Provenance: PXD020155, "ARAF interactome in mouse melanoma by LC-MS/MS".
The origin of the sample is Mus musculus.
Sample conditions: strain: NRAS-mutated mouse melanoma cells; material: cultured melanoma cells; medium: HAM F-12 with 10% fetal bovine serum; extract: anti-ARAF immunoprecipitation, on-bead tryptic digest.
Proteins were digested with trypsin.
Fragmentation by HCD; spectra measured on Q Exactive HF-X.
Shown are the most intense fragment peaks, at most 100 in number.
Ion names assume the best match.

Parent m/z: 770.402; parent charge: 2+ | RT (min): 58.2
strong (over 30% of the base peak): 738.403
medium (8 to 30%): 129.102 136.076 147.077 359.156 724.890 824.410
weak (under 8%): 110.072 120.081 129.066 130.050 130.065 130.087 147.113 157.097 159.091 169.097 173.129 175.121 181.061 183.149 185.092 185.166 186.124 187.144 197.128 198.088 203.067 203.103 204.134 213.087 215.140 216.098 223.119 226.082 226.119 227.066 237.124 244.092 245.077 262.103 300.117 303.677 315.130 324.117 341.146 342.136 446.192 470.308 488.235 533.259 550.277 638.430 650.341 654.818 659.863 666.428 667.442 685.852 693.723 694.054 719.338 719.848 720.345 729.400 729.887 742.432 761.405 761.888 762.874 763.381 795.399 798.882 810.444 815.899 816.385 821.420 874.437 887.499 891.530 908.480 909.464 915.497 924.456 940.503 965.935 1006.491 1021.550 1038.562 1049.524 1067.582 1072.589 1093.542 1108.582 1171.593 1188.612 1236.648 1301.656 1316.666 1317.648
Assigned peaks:
y1 +R	175.12
y7	795.40
y8 +L	908.48
y9 +I	1021.55
y10 +S	1108.58
y11 +Q	1236.65
b7	874.44
b7-CH4SO	810.44
b10-CH4SO	1067.58
precursor-H2O++	761.41
precursor-NH3++	761.89
imm F	120.08
What it could be:
- M[Oxidation]RQSILEGLSFSR (probable)
Modifications: oxidation on M1 | Formula: C65H110N20O21S | Monoisotopic mass: 1538.7875 Da | Neutral mass: 1538.789 Da